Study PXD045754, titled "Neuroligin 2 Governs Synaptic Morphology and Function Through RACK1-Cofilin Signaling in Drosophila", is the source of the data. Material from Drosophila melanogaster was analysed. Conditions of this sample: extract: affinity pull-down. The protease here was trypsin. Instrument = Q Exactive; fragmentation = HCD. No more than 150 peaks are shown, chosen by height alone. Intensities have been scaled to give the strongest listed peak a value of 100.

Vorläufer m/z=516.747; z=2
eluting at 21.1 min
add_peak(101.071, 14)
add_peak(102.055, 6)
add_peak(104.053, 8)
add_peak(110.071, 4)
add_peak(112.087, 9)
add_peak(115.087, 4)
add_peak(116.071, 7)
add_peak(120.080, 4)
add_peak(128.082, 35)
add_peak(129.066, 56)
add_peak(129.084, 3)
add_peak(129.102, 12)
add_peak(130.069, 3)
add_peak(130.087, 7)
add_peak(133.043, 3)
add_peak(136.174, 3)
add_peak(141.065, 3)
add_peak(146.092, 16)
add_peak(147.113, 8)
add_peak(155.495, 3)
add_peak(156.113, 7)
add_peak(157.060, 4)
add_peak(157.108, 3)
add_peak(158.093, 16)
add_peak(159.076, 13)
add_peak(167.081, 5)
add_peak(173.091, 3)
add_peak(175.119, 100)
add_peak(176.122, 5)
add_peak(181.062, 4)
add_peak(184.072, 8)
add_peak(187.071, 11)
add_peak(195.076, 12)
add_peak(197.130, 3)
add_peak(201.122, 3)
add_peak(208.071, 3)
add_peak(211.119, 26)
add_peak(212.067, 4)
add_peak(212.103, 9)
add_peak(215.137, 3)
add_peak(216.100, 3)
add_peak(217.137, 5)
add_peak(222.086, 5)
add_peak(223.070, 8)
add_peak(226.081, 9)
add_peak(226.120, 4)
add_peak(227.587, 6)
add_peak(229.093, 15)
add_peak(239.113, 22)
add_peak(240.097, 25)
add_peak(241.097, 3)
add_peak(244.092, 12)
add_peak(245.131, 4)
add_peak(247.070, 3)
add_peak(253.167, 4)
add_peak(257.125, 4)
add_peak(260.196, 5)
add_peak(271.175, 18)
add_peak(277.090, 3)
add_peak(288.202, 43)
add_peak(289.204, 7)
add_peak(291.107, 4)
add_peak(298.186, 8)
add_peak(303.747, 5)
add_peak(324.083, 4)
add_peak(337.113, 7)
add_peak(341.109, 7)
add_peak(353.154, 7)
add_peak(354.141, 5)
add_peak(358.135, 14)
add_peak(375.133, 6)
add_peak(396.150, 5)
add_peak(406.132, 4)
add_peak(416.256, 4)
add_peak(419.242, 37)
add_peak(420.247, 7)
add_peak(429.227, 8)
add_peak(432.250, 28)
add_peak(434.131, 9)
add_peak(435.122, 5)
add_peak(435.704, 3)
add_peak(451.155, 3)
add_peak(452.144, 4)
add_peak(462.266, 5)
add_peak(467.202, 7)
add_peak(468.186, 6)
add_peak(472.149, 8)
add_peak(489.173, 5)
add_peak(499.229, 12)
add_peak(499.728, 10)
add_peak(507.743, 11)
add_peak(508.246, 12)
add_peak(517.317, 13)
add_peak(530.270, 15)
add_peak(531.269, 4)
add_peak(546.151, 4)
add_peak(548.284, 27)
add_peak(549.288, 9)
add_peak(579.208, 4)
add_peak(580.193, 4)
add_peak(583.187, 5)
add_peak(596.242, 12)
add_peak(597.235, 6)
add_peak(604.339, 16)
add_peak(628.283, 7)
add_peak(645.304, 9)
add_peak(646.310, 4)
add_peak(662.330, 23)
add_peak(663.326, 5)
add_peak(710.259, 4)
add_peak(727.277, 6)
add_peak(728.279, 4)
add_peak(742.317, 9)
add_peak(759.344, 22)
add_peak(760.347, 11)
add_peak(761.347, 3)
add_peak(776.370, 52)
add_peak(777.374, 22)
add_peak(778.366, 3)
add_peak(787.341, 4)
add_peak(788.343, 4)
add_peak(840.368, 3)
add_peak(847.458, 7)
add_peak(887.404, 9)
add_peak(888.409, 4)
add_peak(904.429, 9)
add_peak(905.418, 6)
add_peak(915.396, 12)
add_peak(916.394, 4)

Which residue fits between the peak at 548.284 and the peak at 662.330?
The peaks are 114.046 apart, matching asparagine (N) with residue mass 114.043.

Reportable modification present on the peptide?
No, none.

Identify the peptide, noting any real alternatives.
QQNNEMLR
ID confidence: confident

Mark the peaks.
- 101.071: a1
- 102.055: immonium E
- 104.053: immonium M
- 112.087: immonium R-NH3
- 157.108: y1-H2O
- 158.093: y1-NH3
- 175.119: y1
- 176.122: y1 iso1
- 216.100: internal NE-CO
- 217.137: internal ML-CO
- 226.081: internal NE-H2O
- 229.093: internal NN
- 239.113: b2-H2O
- 240.097: b2-NH3
- 241.097: b2-NH3 iso1
- 244.092: internal NE
- 245.131: internal ML
- 257.125: b2
- 271.175: y2-NH3
- 288.202: y2
- 289.204: y2 iso1
- 353.154: b3-H2O
- 354.141: b3-NH3
- 358.135: internal NNE
- 375.133: internal NEM
- 419.242: y3
- 420.247: y3 iso1
- 467.202: b4-H2O
- 468.186: b4-NH3
- 489.173: internal NNEM
- 507.743: p-H2O(2+)
- 508.246: p-H2O(2+) iso1
- 530.270: y4-H2O
- 531.269: y4-H2O iso1
- 548.284: y4
- 549.288: y4 iso1
- 596.242: b5-H2O
- 645.304: y5-NH3
- 646.310: y5-NH3 iso1
- 662.330: y5
- 727.277: b6-H2O
- 728.279: b6-H2O iso1
- 759.344: y6-NH3
- 760.347: y6-NH3 iso1
- 761.347: y6-NH3 iso2
- 776.370: y6
- 777.374: y6 iso1
- 840.368: b7-H2O
- 887.404: y7-NH3
- 888.409: y7-NH3 iso1
- 904.429: y7

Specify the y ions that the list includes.
y1, y2, y3, y4, y5, y6 and y7.